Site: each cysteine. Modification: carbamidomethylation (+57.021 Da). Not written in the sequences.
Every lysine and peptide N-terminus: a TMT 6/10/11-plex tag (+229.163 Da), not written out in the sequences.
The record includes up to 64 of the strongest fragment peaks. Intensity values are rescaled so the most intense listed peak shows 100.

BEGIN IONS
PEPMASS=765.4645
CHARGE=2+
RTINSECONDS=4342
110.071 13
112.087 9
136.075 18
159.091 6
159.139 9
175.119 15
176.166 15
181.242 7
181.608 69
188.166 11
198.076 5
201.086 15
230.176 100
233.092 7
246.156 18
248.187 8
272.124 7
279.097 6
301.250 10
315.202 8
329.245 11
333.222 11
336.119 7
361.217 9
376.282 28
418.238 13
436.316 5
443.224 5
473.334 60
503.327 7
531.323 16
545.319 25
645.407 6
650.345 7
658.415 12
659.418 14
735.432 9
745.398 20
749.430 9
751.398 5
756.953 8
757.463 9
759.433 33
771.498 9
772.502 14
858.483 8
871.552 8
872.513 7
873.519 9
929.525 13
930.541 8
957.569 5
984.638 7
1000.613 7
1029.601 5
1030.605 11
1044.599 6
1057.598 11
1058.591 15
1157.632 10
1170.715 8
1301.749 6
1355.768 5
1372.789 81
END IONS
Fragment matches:
473.33	y2
759.43	b5
376.28	y1
531.32	b3
418.24	b2
929.53	b7
658.42	y4
1057.60	b8
333.22	a1
771.50	y5
361.22	b1
756.95	prec-NH3(2+)
503.33	a3
872.51	b6
1029.60	a8
Plausible peptides:
1) MGLLDIGQPK, probability 0.99
Modified residues: only the fixed ones
Elemental formula: C63[13C]8H122N14[15N]2O18S
Precursor error: +6.0 ppm
Matched intensity: 26%
Bonds covered: 8 of 9
Protein match: NADPH-dependent curcumin reductase (curA, P76113)
Location: 139-148
Taxon: Escherichia coli
Neutral mass: 1528.914 Da
Termini: one end was not made by the enzyme

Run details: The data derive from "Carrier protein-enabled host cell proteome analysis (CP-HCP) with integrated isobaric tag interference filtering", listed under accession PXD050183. Species: Escherichia coli. Conditions of this sample: strain: DH5-alpha; material: cell lysate digest; medium: LB broth. Peptides were produced with trypsin as the protease. Acquisition: HCD on Orbitrap Fusion.